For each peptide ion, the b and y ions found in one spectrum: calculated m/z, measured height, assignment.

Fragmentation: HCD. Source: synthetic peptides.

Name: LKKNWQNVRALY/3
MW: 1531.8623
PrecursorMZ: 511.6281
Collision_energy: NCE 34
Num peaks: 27
182.081 999 y1
242.186 178 b2
242.666 9 b4 2+
295.165 82 y2
335.705 103 b5 2+
370.281 35 b3
399.735 52 b6 2+
432.240 6 y7 2+
456.756 35 b7 2+
484.324 69 b4
506.290 137 b8 2+
522.303 376 y4
525.280 19 y8 2+
582.301 7 y9 2+
584.341 111 b9 2+
619.859 298 b10 2+
621.372 354 y5
646.349 573 y10 2+
670.404 40 b5
676.401 141 b11 2+
710.396 712 y11 2+
735.415 812 y6
863.473 210 y7
912.505 7 b7
1049.553 151 y8
1163.596 239 y9
1291.691 23 y10

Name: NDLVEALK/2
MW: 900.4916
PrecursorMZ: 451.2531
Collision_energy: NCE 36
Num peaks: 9
147.113 712 y1
230.077 592 b2
260.197 518 y2
331.234 546 y3
343.161 207 b3
460.277 716 y4
559.345 999 y5
672.429 283 y6
787.456 39 y7

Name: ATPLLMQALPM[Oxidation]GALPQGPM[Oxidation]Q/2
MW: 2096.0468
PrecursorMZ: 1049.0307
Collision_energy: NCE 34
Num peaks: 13
147.076 119 y1
294.112 71 y2
383.229 86 b4
391.165 256 y3
448.186 334 y4
496.313 95 b5
627.353 39 b6
673.297 999 y6
755.412 63 b7
786.381 100 y7
826.449 192 b8
939.533 82 b9
1158.528 126 y11

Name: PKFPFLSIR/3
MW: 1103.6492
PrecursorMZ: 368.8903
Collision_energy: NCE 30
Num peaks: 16
175.119 309 y1
187.115 5 b3 2+
188.121 21 y3 2+
226.155 97 b2
235.642 12 b4 2+
244.663 6 y4 2+
288.203 95 y2
309.176 12 b5 2+
366.724 10 y6 2+
373.223 178 b3
375.235 999 y3
470.276 62 b4
488.319 520 y4
617.345 60 b5
635.388 72 y5
732.440 34 y6

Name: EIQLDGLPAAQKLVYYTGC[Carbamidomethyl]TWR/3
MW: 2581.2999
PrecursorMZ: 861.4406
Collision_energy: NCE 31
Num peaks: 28
175.119 85 y1
243.134 999 b2
340.153 32 y5 2+
361.198 44 y2
371.193 96 b3
462.246 37 y3
484.277 170 b4
622.277 36 y4
679.298 210 y5
689.390 24 b13 2+
723.864 52 y11 2+
769.409 20 b7
780.346 277 y6
787.893 26 y12 2+
823.411 38 y13 2+
858.930 21 y14 2+
907.456 98 y15 2+
943.409 363 y7
1008.536 37 b10
1050.023 321 y18 2+
1106.472 654 y8
1136.595 51 b11
1170.594 124 y20 2+
1205.541 294 y9
1318.625 231 y10
1446.720 109 y11
1574.778 52 y12
1645.816 32 y13

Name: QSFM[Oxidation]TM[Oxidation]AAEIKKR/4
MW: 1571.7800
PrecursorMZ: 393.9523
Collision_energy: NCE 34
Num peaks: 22
152.111 9 y2 2+
175.119 858 y1
216.098 82 b2
216.158 89 y3 2+
272.700 660 y4 2+
303.214 680 y2
337.221 165 y5 2+
355.202 17 y9 3+
363.166 181 b3
372.740 612 y6 2+
408.259 999 y7 2+
431.309 867 y3
481.776 263 y8 2+
510.202 31 b4
532.300 129 y9 2+
544.393 492 y4
605.818 29 y10 2+
611.249 20 b5
673.436 418 y5
744.473 292 y6
815.510 347 y7
962.545 22 y8

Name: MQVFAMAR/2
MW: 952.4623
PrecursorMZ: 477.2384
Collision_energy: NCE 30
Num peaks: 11
175.119 90 y1
246.156 31 y2
260.106 554 b2
298.155 22 y5 2+
359.175 69 b3
377.197 76 y3
448.234 192 y4
577.280 6 b5
595.302 677 y5
694.370 999 y6
822.429 145 y7